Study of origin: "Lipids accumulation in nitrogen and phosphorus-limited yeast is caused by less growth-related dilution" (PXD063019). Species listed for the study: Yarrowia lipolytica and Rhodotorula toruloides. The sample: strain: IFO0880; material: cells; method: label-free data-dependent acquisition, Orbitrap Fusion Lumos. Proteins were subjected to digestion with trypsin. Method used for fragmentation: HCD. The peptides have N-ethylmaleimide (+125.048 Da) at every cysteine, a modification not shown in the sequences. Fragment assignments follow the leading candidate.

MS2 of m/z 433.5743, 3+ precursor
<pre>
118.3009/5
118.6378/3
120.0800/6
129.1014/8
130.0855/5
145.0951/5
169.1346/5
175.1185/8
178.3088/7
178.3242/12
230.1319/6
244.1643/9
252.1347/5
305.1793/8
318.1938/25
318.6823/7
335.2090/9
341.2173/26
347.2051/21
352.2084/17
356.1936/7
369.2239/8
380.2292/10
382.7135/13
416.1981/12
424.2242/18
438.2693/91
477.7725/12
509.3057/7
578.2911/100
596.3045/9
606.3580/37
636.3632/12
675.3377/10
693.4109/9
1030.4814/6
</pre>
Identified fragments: 129.1014: y1-18, 130.0855: y1-17, 244.1643: y2, 252.1347: int(PPG), 341.2173: y3, 352.2084: y7^2, 380.2292: int(KPPG), 438.2693: y4, 477.7725: y10^2, 509.3057: y5, 578.2911: b6-18, 596.3045: b6, 606.3580: y6, 675.3377: b7-18
Call: ESKPPGPPAPPPK (99%)
Calculated monoisotopic mass: 1297.7030 Da
Precursor mass error: -1.5 ppm
Cleavages seen: 7 of 12
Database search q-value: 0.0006
Measured neutral mass: 1297.701 Da
Order not shown by the fragments: E1-K3, P4-G6, P12-K13